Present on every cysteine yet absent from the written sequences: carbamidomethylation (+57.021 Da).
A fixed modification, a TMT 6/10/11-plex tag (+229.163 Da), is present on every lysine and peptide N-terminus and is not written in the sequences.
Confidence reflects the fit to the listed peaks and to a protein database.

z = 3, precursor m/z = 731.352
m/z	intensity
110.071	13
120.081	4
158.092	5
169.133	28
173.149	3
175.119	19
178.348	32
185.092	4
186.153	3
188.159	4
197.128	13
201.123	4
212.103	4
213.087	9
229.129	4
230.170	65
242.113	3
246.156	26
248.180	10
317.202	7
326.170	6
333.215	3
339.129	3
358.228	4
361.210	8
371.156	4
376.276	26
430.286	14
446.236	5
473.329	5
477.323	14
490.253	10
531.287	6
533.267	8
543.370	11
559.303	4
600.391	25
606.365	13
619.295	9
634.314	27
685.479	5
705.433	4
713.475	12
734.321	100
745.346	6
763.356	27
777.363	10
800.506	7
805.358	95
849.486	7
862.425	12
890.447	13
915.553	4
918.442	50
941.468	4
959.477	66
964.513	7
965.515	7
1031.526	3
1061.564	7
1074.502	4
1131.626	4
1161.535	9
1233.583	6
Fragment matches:
175.119  y1
246.156  y2
446.236  y4
533.267  y5
634.314  y6
763.356  y7
862.425  y8
959.477  y9
1074.502  y10
1161.535  y11
361.210  b1
490.253  b2
619.295  b3
734.321  b4
805.358  b5
918.442  b6
1031.526  b7
1233.583  b9
158.092  y1-NH3
229.129  y2-NH3
745.346  y7-H2O
941.468  y9-H2O
333.215  a1
777.363  a5
890.447  a6
169.133  int. PV-CO
185.092  int. DP-CO
197.128  int. PV
201.123  int. LS
213.087  int. DP
326.170  int. PVE
230.170  intact tag
Best candidate: MEEDALLSDPVETSAEAR [90%]
Modified residues: only the fixed ones | Elemental formula: C88[13C]4H151N22[15N]O36S | Calculated mass: 2191.0517 Da | Share of listed intensity explained: 70% | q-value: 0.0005 | Stretches of unproven order: A15-E16

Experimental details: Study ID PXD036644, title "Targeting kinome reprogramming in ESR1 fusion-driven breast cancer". Organisms in this study: Homo sapiens and Mus musculus. The sample: material: patient-derived xenograft tumor; clinical group: ER-positive breast cancer; fraction: 04. Digested with trypsin. The peptide ions were fragmented by HCD; the mass spectrometer was LTQ Orbitrap.